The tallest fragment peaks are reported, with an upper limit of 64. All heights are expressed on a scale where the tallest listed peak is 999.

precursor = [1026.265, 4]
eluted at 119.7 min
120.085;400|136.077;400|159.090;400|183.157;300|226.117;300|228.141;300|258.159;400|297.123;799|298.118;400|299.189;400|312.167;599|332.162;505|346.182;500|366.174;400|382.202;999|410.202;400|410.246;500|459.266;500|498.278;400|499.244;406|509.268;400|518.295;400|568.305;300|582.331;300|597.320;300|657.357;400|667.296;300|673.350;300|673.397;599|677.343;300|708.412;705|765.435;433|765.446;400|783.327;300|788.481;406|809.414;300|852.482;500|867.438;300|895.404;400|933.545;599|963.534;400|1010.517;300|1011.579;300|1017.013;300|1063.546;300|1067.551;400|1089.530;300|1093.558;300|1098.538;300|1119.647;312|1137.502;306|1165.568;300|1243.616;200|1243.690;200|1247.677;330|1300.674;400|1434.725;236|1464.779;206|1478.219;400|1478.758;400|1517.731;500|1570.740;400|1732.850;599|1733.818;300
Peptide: (-17.03)-QQGIQEDLIQSDAQALLAAGEQKYGTDEGQFITILGNR, 90%
Mods: cyclisation to pyroglutamate on the N-terminus
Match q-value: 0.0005
Order not fixed by the main ion series: Q1-G3, Q5-E6, D7-L8, I9-A19, G20-D27, E28-Q30, F31-I32, T33-I34, G36-R38
Fragment ions: imm Y at 136.077; b3 at 297.123; y3 at 346.182; b4 at 410.202; y4 at 459.266; b6 at 667.296; y12-17^2 at 673.350; y6 at 673.397; b8 at 895.404; y8 at 933.545; y19^2 at 1063.546; y11 at 1247.677

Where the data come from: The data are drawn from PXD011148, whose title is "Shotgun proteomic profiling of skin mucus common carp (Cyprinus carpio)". The sample is from Cyprinus carpio. Mucus solubilized in urea/thiourea/CHAPS lysis buffer, sonicated; 1D SDS-PAGE, silver staining, in-gel trypsin digestion; nano-LC on a 25 cm PepMap C18 column, TripleTOF 5600+ with IDA library runs and SWATH quantification. Experimental condition: material: skin mucus; treatment: Ichthyophthirius multifiliis exposure by cohabitation; time: 1 day post-exposure; group: exposed 1 day. enzyme=trypsin. Instrument of acquisition: TripleTOF 5600.